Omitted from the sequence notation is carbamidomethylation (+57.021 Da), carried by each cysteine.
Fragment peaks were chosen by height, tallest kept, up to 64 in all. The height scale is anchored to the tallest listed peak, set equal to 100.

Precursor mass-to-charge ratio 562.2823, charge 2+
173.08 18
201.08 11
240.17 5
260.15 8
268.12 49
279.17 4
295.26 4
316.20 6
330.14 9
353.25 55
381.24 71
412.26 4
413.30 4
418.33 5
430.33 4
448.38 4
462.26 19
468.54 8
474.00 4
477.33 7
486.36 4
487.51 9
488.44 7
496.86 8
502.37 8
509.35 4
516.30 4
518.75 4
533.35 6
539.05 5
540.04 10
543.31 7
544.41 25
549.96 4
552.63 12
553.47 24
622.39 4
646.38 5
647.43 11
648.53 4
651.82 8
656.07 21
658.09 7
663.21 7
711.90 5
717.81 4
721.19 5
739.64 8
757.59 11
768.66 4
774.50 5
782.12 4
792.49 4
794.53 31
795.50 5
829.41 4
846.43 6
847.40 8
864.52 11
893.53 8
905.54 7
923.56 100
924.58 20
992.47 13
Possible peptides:
* SIEFNDGTKL 99%
Modifications: none; Theoretical neutral mass: 1122.5557 Da; Precursor mass error: -5.0 ppm
Assigned peaks: 173.08 [a2], 201.08 [b2], 260.15 [y2], 330.14 [b3], 418.33 [y4], 462.26 [y8 2+], 477.33 [b4], 516.30 [y5-NH3], 533.35 [y5], 553.47 [precursor-H2O 2+], 647.43 [y6], 648.53 [y6 M+1], 794.53 [y7], 795.50 [y7 M+1], 846.43 [b8-H2O], 847.40 [b8-NH3], 864.52 [b8], 905.54 [y8-H2O], 923.56 [y8], 924.58 [y8 M+1], 992.47 [b9]

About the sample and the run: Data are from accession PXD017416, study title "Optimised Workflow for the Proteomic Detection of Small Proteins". Sample: Bacillus subtilis subsp. subtilis str. 168. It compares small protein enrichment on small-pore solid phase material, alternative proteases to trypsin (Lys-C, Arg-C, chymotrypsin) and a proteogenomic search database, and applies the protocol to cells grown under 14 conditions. Conditions of this sample: strain: 168 trp+; material: cells (intracellular proteins); extract: Arg-C digest; method: LTQ Orbitrap Elite, CID. Proteolysis was carried out with trypsin. Fragmentation mode: CID. MS2 resolution: low (0.5 m/z tolerance).